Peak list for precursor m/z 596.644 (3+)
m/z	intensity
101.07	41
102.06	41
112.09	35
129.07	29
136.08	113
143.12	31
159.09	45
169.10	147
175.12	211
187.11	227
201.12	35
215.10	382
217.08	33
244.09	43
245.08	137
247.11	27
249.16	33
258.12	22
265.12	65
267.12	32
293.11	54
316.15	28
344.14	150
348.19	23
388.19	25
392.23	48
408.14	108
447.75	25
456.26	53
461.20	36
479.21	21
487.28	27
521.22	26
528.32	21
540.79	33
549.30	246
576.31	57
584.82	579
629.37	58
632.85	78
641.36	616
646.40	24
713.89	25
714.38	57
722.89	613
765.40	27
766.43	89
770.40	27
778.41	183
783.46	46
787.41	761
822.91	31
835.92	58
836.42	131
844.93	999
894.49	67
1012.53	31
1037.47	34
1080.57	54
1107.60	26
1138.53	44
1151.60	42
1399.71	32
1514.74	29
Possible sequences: {"VDEYLAWQHTTLRR": "99%"}
Theoretical neutral mass: 1786.9115 Da; Share of listed intensity explained: 90%; Bond coverage: 10 of 13; Source protein: Glutathione S-transferase theta-1 (GSTT1, P30711)
Identified fragments:
imm(Q) 101.07
imm(E) 102.06
imm(R-NH3) 112.09
imm(Y) 136.08
imm(W) 159.09
y1 175.12
a2 187.11
b2 215.10
int DE-CO 217.08
int DE 245.08
int AW 258.12
int EY-CO 265.12
int EY 293.11
a3 316.15
b3 344.14
int YLA 348.19
y6++ 392.23
int DEY 408.14
y7-NH3++ 447.75
y7++ 456.26
int DEYL 521.22
y4-NH3 528.32
y8-NH3++ 540.79
y8++ 549.30
y9-NH3++ 576.31
y9++ 584.82
y5-NH3 629.37
y10-NH3++ 632.85
y10++ 641.36
y5 646.40
y11-H2O++ 713.89
y11-NH3++ 714.38
y11++ 722.89
y6-NH3 766.43
y12-H2O++ 778.41
y6 783.46
y12++ 787.41
y13-H2O++ 835.92
y13-NH3++ 836.42
y13++ 844.93
y7-NH3 894.49
y8-NH3 1080.57
y9-NH3 1151.60

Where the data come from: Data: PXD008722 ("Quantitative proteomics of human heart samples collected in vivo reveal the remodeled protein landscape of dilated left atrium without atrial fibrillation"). Taxonomy: Homo sapiens. Experimental condition: material: right atrium biopsy; clinical group: mitral valve regurgitation; fraction: 1. Protease: trypsin. Instrument: Q Exactive, HCD.